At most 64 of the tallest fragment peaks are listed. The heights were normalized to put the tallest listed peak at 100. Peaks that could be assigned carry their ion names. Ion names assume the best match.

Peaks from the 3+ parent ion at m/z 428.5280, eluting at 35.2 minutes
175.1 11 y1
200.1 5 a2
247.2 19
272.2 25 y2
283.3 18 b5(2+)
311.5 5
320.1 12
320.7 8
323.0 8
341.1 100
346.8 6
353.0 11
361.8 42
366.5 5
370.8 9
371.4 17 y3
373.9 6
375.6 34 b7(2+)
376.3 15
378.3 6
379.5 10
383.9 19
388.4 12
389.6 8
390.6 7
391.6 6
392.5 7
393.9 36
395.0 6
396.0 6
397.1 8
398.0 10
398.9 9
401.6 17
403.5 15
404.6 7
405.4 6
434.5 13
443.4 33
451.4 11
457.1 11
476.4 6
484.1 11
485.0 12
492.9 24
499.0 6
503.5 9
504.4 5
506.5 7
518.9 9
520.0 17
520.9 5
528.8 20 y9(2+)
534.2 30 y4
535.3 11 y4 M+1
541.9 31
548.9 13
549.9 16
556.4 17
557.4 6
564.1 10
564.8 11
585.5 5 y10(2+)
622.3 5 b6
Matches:
1. NLSPDGQYVPR, carrying a calcium ion in place of two protons (+37.947 Da) at an undetermined site: 90%
Protein: Anterior gradient protein 3 (AGR3, Q8TD06); Taxon: Homo sapiens; Neutral mass: 1282.562 Da

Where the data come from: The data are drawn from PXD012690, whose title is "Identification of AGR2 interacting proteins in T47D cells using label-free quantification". The origin of the sample is Homo sapiens. Sample conditions: strain: T47D; material: cell lysate pull-down eluate; medium: DMEM high glucose with 10% fetal bovine serum. The peptides result from digestion with trypsin. Which instrument and fragmentation? LTQ Orbitrap Velos and CID. Fragment masses are of low resolution, good to about 0.5 m/z.